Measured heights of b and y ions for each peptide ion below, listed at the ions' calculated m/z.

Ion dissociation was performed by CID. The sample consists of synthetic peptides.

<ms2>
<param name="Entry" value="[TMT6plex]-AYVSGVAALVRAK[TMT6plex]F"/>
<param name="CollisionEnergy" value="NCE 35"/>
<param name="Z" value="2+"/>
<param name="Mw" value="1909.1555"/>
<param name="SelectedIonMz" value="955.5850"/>
<mz>873.046 1347.831 877.498 1104.709 464.271 806.461 563.339 1260.799 707.393 1033.672 1446.899 1609.963 750.482 650.371 849.551 301.207 1061.619 594.381 805.485 962.635 1160.688 1203.777 658.898 523.344 1316.789 723.953 630.903 1387.826 674.419 694.417 552.858 602.392</mz>
<intensity>999 420 370 300 290 280 230 210 180 170 160 150 130 120 120 110 100 80 80 80 80 70 60 50 50 40 30 30 20 20 10 10</intensity>
<assignment>"b13++" "y11" "b7" "y8" "b2" "b6" "b3" "y10" "b5" "y7" "y12" "y13" "y4" "b4" "y5" "b1" "b9" "y3" "y13++" "y6" "b10" "y9" "b11++" "y2" "b11" "y12++" "y10++" "b12" "y11++" "b12++" "y8++" "y9++"</assignment>
</ms2>

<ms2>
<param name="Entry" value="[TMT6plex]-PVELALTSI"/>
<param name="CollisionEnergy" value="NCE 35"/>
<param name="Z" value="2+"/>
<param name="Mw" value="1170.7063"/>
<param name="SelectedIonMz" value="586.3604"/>
<mz>852.539 953.587 219.134 320.182 426.291 739.455 555.334 433.266 504.303 668.418 617.387 746.429</mz>
<intensity>999 909 363 363 363 318 227 182 136 136 45 45</intensity>
<assignment>"b6" "b7" "y2" "y3" "b2" "b5" "b3" "y4" "y5" "b4" "y6" "y7"</assignment>
</ms2>

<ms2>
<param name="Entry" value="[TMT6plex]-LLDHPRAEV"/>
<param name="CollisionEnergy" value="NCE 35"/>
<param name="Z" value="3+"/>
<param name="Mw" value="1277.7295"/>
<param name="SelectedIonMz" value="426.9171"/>
<mz>571.365 354.693 581.333 708.424 412.206 456.338 474.267 481.293 516.811 343.254</mz>
<intensity>999 360 60 50 30 30 20 20 20 10</intensity>
<assignment>"b3" "y6++" "b8++" "b4" "y7++" "b2" "y4" "b6++" "b7++" "b1"</assignment>
</ms2>

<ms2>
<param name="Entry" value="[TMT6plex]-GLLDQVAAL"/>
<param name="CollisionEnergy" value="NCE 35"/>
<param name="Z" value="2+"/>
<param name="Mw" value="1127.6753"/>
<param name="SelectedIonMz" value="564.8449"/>
<mz>926.551 855.514 997.588 203.139 756.445 274.176</mz>
<intensity>999 666 444 222 222 111</intensity>
<assignment>"b7" "b6" "b8" "y2" "b5" "y3"</assignment>
</ms2>

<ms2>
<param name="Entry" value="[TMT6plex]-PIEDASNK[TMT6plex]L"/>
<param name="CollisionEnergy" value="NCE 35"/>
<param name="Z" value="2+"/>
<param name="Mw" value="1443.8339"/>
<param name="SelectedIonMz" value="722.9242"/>
<mz>684.377 761.472 657.377 876.499 569.350 1005.541 690.435 440.307 489.360 603.403 755.414 1118.625 842.446 956.489</mz>
<intensity>999 919 639 320 290 250 190 150 100 100 90 80 70 70</intensity>
<assignment>"b4" "y5" "b8++" "y6" "b3" "y7" "y4" "b2" "y2" "y3" "b5" "y8" "b6" "b7"</assignment>
</ms2>

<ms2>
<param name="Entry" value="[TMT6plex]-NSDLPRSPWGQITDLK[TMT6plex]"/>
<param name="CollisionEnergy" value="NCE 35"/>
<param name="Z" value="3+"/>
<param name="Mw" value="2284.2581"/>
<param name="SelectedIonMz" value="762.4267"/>
<mz>870.504 898.960 546.272 489.360 734.381 705.434 813.962 659.356 376.276 971.533 604.387 818.518 790.923 456.759 841.447 955.502 1003.599 344.213 1286.731 431.245 641.841 670.351 928.017 473.792 500.275 548.801 687.385 765.435 912.510 946.577 1373.763 999.542 1189.678</mz>
<intensity>999 769 569 460 150 140 140 130 90 80 70 70 60 50 50 50 50 40 40 30 30 30 30 20 20 20 20 20 20 20 20 10 10</intensity>
<assignment>"y13++" "b14++" "b3" "y2" "b11++" "y4" "y12++" "b4" "y1" "y15++" "y3" "y5" "b12++" "b6++" "b13++" "b15++" "y7" "b1" "y9" "b2" "b9++" "b10++" "y14++" "y6++" "b7++" "b8++" "y10++" "y11++" "b6" "y6" "y10" "b7" "y8"</assignment>
</ms2>

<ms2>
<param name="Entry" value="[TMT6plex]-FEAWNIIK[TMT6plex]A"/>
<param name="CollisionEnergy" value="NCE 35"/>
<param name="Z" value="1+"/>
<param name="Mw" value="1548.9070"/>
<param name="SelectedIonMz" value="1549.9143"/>
<mz>1460.867 990.525 1103.609 877.441 1044.640 763.398 787.524 973.603 560.397 577.318 1173.683 506.281 673.481 447.313</mz>
<intensity>999 500 480 410 140 100 100 90 80 70 70 60 50 30</intensity>
<assignment>"b8" "b6" "b7" "b5" "y7" "b4" "y5" "y6" "y3" "b3" "y8" "b2" "y4" "y2"</assignment>
</ms2>

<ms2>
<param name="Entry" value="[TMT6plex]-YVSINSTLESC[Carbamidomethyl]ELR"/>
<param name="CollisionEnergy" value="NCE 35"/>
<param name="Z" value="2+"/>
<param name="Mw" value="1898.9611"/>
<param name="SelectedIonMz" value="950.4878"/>
<mz>664.308 1408.674 1208.558 1507.742 1236.667 393.234 492.302 579.334 806.461 1094.515 692.418 906.435 1321.642 793.351 1612.773 893.493 994.541 1007.483 1107.625 1725.857 577.276 1323.699 288.203 1483.730 754.375</mz>
<intensity>999 970 913 742 628 599 599 571 485 457 371 371 342 314 285 228 228 228 228 171 143 143 114 57 29</intensity>
<assignment>"y5" "y12" "y10" "y13" "b9" "b1" "b2" "b3" "b5" "y9" "b4" "y7" "y11" "y6" "b12" "b6" "b7" "y8" "b8" "b13" "y4" "b10" "y2" "b11" "y13++"</assignment>
</ms2>

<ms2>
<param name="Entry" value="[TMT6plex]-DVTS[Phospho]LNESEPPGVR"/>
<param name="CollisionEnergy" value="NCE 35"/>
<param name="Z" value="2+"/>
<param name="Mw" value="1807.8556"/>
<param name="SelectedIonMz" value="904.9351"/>
<mz>525.314 1284.556 741.389 1097.559 825.396 984.474 345.197 870.432 444.266 545.313 1068.481 1464.673 1634.751 654.357 331.209 732.840 939.439 1264.557 1365.605 428.262 632.782 683.306 712.312 1535.683 492.741 1155.513</mz>
<intensity>999 280 170 170 150 120 90 90 80 80 80 50 50 40 30 30 30 30 30 20 20 20 20 20 10 10</intensity>
<assignment>"y5" "b9" "y7" "y10" "b5" "y9" "b1" "y8" "b2" "b3" "b7" "y13" "b13" "y6" "y3" "y13++" "b6" "y11" "y12" "y4" "y11++" "y12++" "b4" "b12" "y9++" "b8"</assignment>
</ms2>

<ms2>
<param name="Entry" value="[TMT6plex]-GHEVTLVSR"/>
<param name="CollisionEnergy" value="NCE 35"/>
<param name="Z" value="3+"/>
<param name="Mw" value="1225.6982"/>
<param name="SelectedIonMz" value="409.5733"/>
<mz>326.684 575.351 277.150 424.251 474.303 361.219 553.293 262.151 433.750 674.420 212.629</mz>
<intensity>999 866 599 400 400 333 200 133 133 133 67</intensity>
<assignment>"b4++" "y5" "b3++" "b2" "y4" "y3" "b3" "y2" "b6++" "y6" "b2++"</assignment>
</ms2>

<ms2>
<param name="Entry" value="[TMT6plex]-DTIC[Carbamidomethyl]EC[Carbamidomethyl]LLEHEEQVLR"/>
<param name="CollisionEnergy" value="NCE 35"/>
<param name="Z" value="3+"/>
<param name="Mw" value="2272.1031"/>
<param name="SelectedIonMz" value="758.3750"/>
<mz>910.474 1039.517 773.415 559.329 644.373 943.927 1008.433 1121.517 848.402 993.461 515.330 815.376 719.360 1152.601 455.741 879.897 713.361 1363.644 1050.003 1234.601 576.804 964.964 446.245 345.197 1265.685 288.203 387.271 633.346 750.855 857.898 520.262 914.440 777.883 1425.715</mz>
<intensity>999 699 649 509 480 410 400 390 380 380 340 340 330 330 320 310 290 280 230 210 150 120 110 100 80 70 70 70 60 60 40 40 20 20</intensity>
<assignment>"y7" "y8" "y6" "b3" "y5" "b13++" "b6" "b7" "b5" "b14++" "y4" "b11++" "b4" "y9" "y7++" "b12++" "y11++" "b9" "b15++" "b8" "y9++" "y15++" "b2" "b1" "y10" "y2" "y3" "y10++" "b10++" "y13++" "y8++" "y14++" "y12++" "y11"</assignment>
</ms2>

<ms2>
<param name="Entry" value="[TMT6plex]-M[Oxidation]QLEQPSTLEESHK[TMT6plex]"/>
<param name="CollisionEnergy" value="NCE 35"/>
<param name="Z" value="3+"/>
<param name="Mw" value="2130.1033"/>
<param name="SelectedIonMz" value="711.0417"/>
<mz>875.449 628.838 376.276 600.367 513.335 858.452 729.409 747.391 971.536 618.348 878.425 377.206 692.867 877.960 300.687 505.264 536.795 1256.668 257.171 429.730 972.502 365.208 1059.534 1160.582 813.930 1072.584 757.388 1159.616 1273.666 1402.708 580.311 1531.751 1618.783</mz>
<intensity>999 669 569 519 500 450 380 280 210 190 140 130 130 120 110 110 110 110 100 90 90 80 70 70 60 60 50 50 50 50 40 40 30</intensity>
<assignment>"b5" "y9++" "y1" "y3" "y2" "y5" "y4" "b4" "y6" "b3" "b13++" "b1" "y10++" "y13++" "y3++" "b2" "y7++" "y9" "y2++" "y5++" "b6" "y4++" "b7" "b8" "y12++" "y7" "y11++" "y8" "b9" "b10" "y8++" "b11" "b12"</assignment>
</ms2>

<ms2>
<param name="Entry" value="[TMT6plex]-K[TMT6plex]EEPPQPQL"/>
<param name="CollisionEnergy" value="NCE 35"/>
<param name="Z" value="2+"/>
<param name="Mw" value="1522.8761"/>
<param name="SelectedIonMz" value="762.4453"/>
<mz>1167.677 584.342 696.898 845.513 679.377 357.213 716.471 632.869 587.428 942.566 471.787 520.313 260.160 582.325 808.420</mz>
<intensity>999 979 849 849 699 410 180 110 60 50 40 40 20 20 10</intensity>
<assignment>"b6" "b6++" "b8++" "b3" "y6" "y3" "b2" "b7++" "b1" "b4" "b4++" "b5++" "y2" "y5" "y7"</assignment>
</ms2>